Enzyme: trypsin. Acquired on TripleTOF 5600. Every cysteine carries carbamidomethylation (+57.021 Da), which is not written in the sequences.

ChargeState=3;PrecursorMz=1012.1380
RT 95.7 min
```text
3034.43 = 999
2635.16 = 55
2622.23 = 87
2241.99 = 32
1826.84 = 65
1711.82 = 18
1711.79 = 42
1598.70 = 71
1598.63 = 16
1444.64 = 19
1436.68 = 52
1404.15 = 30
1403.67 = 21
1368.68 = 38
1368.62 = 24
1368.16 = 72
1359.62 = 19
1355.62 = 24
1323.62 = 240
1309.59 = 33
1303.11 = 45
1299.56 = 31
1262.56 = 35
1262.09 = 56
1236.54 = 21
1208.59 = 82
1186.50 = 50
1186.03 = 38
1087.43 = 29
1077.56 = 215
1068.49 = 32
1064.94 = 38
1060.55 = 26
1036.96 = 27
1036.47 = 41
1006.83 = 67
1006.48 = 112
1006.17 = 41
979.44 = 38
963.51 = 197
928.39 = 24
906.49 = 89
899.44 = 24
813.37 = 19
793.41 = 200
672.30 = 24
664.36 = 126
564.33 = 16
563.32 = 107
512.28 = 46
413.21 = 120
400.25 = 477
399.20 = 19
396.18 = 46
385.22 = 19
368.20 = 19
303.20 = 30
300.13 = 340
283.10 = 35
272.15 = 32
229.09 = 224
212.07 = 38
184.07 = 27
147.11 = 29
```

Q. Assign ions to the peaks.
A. 212.07 = b2-NH3, 229.09 = b2, 283.10 = b3-NH3, 300.13 = b3, 303.20 = y3, 385.22 = a4, 396.18 = b4-NH3, 400.25 = y4, 413.21 = b4, 512.28 = b5, 563.32 = y5, 664.36 = y6, 672.30 = b6, 793.41 = y7, 899.44 = b8, 906.49 = y8, 963.51 = y9, 979.44 = b17++, 1006.48 = precursor-NH3+++, 1060.55 = y10-NH3, 1064.94 = b19++, 1068.49 = y19++, 1077.56 = y10, 1186.03 = b21++, 1208.59 = y11, 1236.54 = b22++, 1262.09 = y22++, 1303.11 = y23-NH3++, 1309.59 = b23-NH3++, 1323.62 = y12, 1355.62 = b12, 1359.62 = y24-NH3++, 1368.16 = y24++, 1403.67 = y25++, 1444.64 = b26++, 1598.70 = b14, 1711.79 = b15, 1826.84 = b16, 2241.99 = b20, 2622.23 = y23, 2635.16 = b23

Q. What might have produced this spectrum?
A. NNAIVCNIGHFDNEIDMNGLETYPGVK, near certain, 99%

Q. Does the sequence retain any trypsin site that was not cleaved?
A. None.